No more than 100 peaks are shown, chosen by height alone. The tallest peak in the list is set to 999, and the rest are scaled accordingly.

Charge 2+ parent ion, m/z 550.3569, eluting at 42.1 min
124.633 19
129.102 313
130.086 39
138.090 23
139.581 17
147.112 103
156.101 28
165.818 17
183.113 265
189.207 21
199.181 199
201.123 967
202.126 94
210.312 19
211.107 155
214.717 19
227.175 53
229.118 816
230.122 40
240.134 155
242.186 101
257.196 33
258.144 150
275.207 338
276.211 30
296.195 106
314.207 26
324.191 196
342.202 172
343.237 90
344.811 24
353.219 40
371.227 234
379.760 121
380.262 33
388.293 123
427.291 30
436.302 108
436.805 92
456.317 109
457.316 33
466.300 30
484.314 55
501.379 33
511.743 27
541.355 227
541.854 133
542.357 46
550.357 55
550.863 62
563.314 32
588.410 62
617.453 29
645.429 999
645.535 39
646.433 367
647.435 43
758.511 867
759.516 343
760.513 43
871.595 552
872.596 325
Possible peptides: {"EVILGSIIKK": "99%"}
Elemental formula: C51H94N12O14 | Mass error: -1.8 ppm | Explained intensity: 89% | Cleavages seen: 8 of 9 | Protein match: Voltage-gated potassium channel subunit beta-1 (KCNAB1, Q14722) | Precursor neutral mass: 1098.699 Da
Assignments: y1 = 147.112, y2 = 275.207, y3 = 388.293, y4 = 501.379, y5 = 588.410, y6 = 645.429, y7 = 758.511, y7 2+ = 379.760, y8 = 871.595, y8 2+ = 436.302, b2 = 229.118, b3 = 342.202, y1-H2O = 129.102, y1-NH3 = 130.086, y2-H2O = 257.196, b2-H2O = 211.107, b3-H2O = 324.191, a2 = 201.123, a3 = 314.207, precursor-H2O 2+ = 541.355, precursor 2+ = 550.357, internal-IL-CO = 199.181, internal-IL = 227.175, internal-LGS-H2O = 240.134, internal-IK = 242.186, internal-LGS = 258.144, internal-ILGS = 371.227, a2 isotope = 202.126, b2 isotope = 230.122, y2 isotope = 276.211, y7 2+ isotope = 380.262, y8 2+ isotope = 436.805, precursor-H2O 2+ isotope = 541.854, precursor-H2O 2+ 2nd isotope = 542.357, precursor 2+ isotope = 550.863, y6 isotope = 646.433, y6 2nd isotope = 647.435, y7 isotope = 759.516, y7 2nd isotope = 760.513, y8 isotope = 872.596

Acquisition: Material from Homo sapiens was analysed. The fragments were produced by HCD.